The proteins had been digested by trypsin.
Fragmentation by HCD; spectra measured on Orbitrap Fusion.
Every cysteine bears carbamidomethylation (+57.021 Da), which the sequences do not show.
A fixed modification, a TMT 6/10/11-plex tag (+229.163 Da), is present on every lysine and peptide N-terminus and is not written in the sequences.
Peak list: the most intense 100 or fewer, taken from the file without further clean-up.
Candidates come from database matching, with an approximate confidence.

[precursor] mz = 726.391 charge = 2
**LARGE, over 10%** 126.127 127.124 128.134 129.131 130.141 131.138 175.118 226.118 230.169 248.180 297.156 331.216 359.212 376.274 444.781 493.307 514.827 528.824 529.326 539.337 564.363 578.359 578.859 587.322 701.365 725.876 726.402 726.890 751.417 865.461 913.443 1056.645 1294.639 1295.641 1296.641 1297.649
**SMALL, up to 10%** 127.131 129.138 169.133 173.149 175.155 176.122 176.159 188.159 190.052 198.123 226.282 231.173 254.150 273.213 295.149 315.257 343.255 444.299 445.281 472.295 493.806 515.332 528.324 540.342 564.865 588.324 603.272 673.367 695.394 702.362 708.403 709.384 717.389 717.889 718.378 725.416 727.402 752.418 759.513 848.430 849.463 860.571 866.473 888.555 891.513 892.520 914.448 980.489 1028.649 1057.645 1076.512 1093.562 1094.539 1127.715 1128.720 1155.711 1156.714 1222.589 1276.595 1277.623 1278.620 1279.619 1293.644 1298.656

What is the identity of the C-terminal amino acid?
The residue is lysine (K).

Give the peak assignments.
  376.274 y1+
  539.337 y2+
  751.417 y4+
  865.461 y5+
  980.489 y6+
  1093.562 y7+
  359.212 b1+
  472.295 b2+
  587.322 b3+
  701.365 b4+
  913.443 b6+
  1076.512 b7+
  848.430 y5-NH3+
  331.216 a1+
  444.299 a2+
  673.367 a4+
  717.389 p-H2O++
  230.169 whole tag
  126.127 reporter
  127.124 reporter
  127.131 reporter
  128.134 reporter
  129.131 reporter
  129.138 reporter
  130.141 reporter
  131.138 reporter
  231.173 whole tag iso1
  540.342 y2+ iso1
  588.324 b3+ iso1
  702.362 b4+ iso1
  717.889 p-H2O++ iso1
  752.418 y4+ iso1
  914.448 b6+ iso1

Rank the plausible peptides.
* Q[+0.9840]IDNPDYK - 0.99

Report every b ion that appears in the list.
b1, b2, b3, b4, b6 and b7.

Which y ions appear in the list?
y1, y2, y4, y5, y6 and y7.

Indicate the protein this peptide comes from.
Calreticulin (CALR, P27797), residues 279 to 286.